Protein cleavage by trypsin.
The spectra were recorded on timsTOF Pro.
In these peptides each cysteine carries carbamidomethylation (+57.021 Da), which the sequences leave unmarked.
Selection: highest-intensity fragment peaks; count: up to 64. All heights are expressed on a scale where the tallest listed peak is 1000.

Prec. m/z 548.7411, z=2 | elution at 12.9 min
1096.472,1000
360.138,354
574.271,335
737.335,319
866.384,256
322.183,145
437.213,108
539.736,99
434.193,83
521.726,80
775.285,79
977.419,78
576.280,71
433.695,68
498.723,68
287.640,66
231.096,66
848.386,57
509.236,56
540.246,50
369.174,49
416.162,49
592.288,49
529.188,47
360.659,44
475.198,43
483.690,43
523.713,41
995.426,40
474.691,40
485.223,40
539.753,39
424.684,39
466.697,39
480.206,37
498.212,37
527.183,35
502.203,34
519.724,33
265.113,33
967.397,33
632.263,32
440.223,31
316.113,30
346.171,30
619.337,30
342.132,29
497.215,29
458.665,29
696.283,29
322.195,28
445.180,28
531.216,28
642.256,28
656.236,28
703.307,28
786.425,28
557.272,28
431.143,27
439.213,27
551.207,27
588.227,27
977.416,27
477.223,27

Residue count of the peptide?
It has 8 residues.

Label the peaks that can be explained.
231.10: b_2+
287.64: y_4++
322.18: y_2+
342.13: b_3-H2O+
360.14: b_3+
360.66: y_5-NH3++
369.17: y_5++
424.68: y_6-H2O++
433.70: y_6++
437.21: y_3+
498.21: y_7++
539.74: prec-H2O++
574.27: y_4+
642.26: b_5-H2O+
737.34: y_5+
775.29: b_6+
866.38: y_6+
977.42: y_7-H2O+
995.43: y_7+
1096.47: prec+

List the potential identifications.
TEEYHDFR (secure)

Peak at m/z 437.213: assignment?
Peak m/z 437.213 -> y_3+: the last 3 residues (DFR), charge 1+.

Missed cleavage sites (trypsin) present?
None were missed.